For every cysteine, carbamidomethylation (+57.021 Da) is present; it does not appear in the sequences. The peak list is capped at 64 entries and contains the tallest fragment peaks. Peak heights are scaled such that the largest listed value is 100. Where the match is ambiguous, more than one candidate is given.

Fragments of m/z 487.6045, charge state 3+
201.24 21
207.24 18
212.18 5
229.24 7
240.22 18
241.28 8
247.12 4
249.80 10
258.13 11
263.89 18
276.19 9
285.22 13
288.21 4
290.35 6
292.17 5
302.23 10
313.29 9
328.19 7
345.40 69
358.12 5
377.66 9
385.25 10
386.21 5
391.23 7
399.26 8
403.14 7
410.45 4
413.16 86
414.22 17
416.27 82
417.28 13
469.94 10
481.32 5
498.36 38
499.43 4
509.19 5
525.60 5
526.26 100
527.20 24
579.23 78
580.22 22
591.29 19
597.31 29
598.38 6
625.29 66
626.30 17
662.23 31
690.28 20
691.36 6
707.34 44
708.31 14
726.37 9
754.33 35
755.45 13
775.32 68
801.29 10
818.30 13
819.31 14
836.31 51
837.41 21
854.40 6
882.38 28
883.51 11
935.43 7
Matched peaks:
y2: 288.21
y4: 416.27
y5: 579.23
y6: 707.34
y7: 836.31
y8: 935.43
b2: 285.22
b3: 413.16
b3++: 207.24
b4: 526.26
b5: 625.29
b5++: 313.29
b6: 754.33
b6++: 377.66
b7: 882.38
y3-NH3: 328.19
y4-NH3: 399.26
y6-NH3: 690.28
y7-NH3: 819.31
b4-NH3: 509.19
a3: 385.25
a5: 597.31
b3 isotope: 414.22
y4 isotope: 417.28
b4 isotope: 527.20
y5 isotope: 580.22
b5 isotope: 626.30
y6-NH3 isotope: 691.36
y6 isotope: 708.31
b6 isotope: 755.45
y7 isotope: 837.41
b7 isotope: 883.51
Proposed peptides:
- RQQLVEQYAGIR (99%)
Modified residues: none
Chemical formula: C63H105N21O19
Monoisotopic mass: 1459.7896 Da
Precursor error: +1.4 ppm
Intensity explained: 66%
Protein match: Small ribosomal subunit protein uS14A (rpsN2, O31587)
Protein positions: 13-24
Protein's organism: Bacillus subtilis
Observed mass: 1459.792 Da

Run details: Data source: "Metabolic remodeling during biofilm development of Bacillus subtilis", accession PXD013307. Origin (species): Bacillus subtilis subsp. subtilis NCIB 3610 = ATCC 6051 = DSM 10. Conditions of this sample: strain: NCIB 3610; material: pellicle biofilm cells; time: 28 h. The digestion used trypsin. The peptide ions were fragmented by HCD. MS2 resolution: low (0.5 m/z tolerance).